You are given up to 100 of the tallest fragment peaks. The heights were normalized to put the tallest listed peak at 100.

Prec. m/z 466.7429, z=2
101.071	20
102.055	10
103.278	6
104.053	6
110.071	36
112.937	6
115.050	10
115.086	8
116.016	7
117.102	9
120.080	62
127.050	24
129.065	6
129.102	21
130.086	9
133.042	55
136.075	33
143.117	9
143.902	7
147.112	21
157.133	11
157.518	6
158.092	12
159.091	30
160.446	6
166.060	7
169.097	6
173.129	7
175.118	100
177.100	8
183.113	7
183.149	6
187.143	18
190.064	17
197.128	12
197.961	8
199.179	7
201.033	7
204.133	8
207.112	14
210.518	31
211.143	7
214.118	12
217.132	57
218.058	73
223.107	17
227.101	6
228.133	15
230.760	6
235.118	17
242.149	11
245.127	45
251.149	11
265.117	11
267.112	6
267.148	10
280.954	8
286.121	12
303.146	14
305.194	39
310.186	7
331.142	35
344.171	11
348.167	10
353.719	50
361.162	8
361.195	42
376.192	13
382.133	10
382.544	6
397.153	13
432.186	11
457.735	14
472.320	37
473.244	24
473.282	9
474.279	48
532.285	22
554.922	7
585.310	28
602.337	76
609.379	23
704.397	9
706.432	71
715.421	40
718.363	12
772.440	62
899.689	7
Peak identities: 175.118 -> y1 +R; 361.195 -> y2 +W; 474.279 -> y3 +I; 602.337 -> y4 +Q; 715.421 -> y5 +L; 772.440 -> y6 +G; 218.058 -> b2 +C(+57.02)G; 331.142 -> b3 +L; 158.092 -> y1-NH3; 344.171 -> y2-NH3; 585.310 -> y4-NH3; 133.042 -> a1; 190.064 -> a2; 303.146 -> a3; 457.735 -> parent-H2O++; 101.071 -> immonium Q; 159.091 -> immonium W
Interpretation: C(+57.02)GLQIWR
Match probability: 99%
Molecular formula: C41H65N13O10S
Calculated mass: 931.4698 Da
Matched intensity: 38%
Order not shown by the fragments: none

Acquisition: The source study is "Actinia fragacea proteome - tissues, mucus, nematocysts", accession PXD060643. Sample: Actinia fragacea. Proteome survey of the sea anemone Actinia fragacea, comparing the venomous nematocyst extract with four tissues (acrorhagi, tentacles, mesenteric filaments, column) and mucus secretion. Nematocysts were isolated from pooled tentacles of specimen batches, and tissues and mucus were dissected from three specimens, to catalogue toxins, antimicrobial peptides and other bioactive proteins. Recorded for this sample: extract: SDT buffer protein extract, trypsin digest. The proteins were cleaved with trypsin. Mass spectrometer: Q Exactive HF.